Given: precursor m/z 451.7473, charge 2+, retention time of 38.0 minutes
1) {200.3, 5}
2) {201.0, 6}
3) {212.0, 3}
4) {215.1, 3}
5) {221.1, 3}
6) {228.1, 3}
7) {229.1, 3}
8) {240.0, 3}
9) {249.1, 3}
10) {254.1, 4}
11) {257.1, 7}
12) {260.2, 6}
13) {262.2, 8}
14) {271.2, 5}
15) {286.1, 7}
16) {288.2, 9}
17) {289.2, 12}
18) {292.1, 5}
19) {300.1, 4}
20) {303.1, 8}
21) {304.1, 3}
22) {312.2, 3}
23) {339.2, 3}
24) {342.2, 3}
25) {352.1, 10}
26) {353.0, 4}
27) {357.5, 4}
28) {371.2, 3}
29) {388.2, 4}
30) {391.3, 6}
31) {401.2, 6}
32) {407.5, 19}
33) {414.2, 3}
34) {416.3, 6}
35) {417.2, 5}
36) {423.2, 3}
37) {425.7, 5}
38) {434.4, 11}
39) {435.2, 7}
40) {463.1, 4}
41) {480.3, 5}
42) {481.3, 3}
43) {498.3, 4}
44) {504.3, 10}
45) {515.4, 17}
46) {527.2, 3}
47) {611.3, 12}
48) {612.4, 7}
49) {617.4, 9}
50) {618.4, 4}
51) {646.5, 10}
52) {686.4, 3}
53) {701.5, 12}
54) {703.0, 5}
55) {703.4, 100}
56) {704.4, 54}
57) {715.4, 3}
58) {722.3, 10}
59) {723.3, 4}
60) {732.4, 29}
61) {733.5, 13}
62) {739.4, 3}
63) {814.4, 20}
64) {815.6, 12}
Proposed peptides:
- AQGMNLLR 50%
- AQGMNLIR 50%
Measured neutral mass: 901.480 Da
Fragment annotation, taking the likeliest candidate:
* 288.2 = y2
* 401.2 = y3
* 515.4 = y4
* 646.5 = y5
* 703.4 = y6
* 352.1 = y6++
* 257.1 = b3
* 388.2 = b4
* 271.2 = y2-NH3
* 498.3 = y4-NH3
* 686.4 = y6-NH3
* 814.4 = y7-NH3
* 240.0 = b3-NH3
* 371.2 = b4-NH3
* 704.4 = y6 13C
* 815.6 = y7-NH3 13C

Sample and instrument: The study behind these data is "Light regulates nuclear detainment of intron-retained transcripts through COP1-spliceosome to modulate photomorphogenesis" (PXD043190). Biological source: Arabidopsis thaliana. Proteolysis was carried out with trypsin. The instrument in this experiment was Orbitrap Fusion; ions were fragmented by HCD. MS2 resolution: low (0.5 m/z tolerance).